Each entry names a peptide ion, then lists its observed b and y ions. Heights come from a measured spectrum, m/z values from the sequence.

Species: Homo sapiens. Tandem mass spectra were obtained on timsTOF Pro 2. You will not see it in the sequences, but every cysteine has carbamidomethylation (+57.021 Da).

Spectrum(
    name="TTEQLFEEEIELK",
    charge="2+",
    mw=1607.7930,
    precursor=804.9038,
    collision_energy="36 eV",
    mass=[332.145,460.204,573.288,720.356,760.409,889.451,1036.520,1149.604,1277.662,1349.611],
    rel=[78,46,53,24,35,54,100,73,44,11],
    ann=["b3","b4","b5","b6","y6","y7","y8","y9","y10","b11"]
)

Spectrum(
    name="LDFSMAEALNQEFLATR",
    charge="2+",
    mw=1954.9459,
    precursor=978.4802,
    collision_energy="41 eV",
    mass=[229.118,276.167,347.204,376.187,460.288,463.219,594.259,607.356,665.296,736.399,794.339,864.457,865.376,978.460,978.500,1091.584,1092.503,1162.621,1220.562,1291.664,1349.604,1362.701,1493.742,1496.673,1580.774,1609.757,1680.794],
    rel=[34,26,79,15,68,52,58,64,69,41,100,44,71,47,85,50,22,76,16,30,24,23,8,13,19,11,11],
    ann=["b2","y2","y3","b3","y4","b4","b5","y5","b6","y6","b7","y7","b8","b9","y8","y9","b10","y10","b11","y11","b12","y12","y13","b13","y14","b14","b15"]
)

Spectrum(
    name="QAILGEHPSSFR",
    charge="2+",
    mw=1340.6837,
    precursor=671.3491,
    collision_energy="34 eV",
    mass=[313.187,426.271,483.293,496.251,593.304,612.335,730.363,749.394,846.447,859.406,916.427,933.479,1029.511,1142.595,1167.579],
    rel=[100,51,29,25,87,32,40,28,21,40,87,31,34,37,16],
    ann=["b3","b4","b5","y4","y5","b6","y6","b7","b8","y7","y8","b9","y9","y10","b11"]
)

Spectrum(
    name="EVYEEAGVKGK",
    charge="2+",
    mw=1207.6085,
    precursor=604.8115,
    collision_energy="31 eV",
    mass=[204.134,229.118,332.229,392.182,431.298,488.319,521.224,559.356,650.267,688.399,721.304,778.325,817.441,877.394,980.505,1005.489,1062.510],
    rel=[29,23,33,24,31,57,32,35,4,70,37,16,93,13,100,14,22],
    ann=["y2","b2","y3","b3","y4","y5","b4","y6","b5","y7","b6","b7","y8","b8","y9","b9","b10"]
)

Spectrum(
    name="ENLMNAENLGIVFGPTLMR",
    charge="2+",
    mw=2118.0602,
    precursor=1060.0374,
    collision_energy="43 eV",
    mass=[244.093,306.159,357.177,488.217,617.344,673.297,674.365,802.340,821.434,916.383,920.502,1029.467,1033.586,1086.488,1090.608,1199.573,1203.692,1298.641,1317.735,1445.709,1446.777],
    rel=[100,27,38,65,49,53,75,10,77,49,61,69,52,38,49,70,11,26,56,10,68],
    ann=["b2","y2","b3","b4","y5","b6","y6","b7","y7","b8","y8","b9","y9","b10","y10","b11","y11","b12","y12","b13","y13"]
)

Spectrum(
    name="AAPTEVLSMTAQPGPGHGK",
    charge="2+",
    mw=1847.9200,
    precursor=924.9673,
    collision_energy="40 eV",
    mass=[470.225,495.267,552.289,569.293,649.342,682.377,769.409,777.400,848.437,900.450,949.485,1001.497,1072.534,1080.526,1167.557,1200.593,1280.642,1379.710],
    rel=[10,63,48,64,100,39,55,43,92,74,48,39,35,10,50,25,44,10],
    ann=["b5","y5","y6","b6","y7","b7","b8","y8","y9","b9","y10","b10","b11","y11","y12","b12","y13","y14"]
)

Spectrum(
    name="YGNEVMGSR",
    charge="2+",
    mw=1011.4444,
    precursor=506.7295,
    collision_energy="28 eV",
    mass=[262.151,319.172,335.135,450.213,464.178,549.281,563.246,678.324,792.367,849.388],
    rel=[87,100,71,72,47,92,57,59,34,100],
    ann=["y2","y3","b3","y4","b4","y5","b5","y6","y7","y8"]
)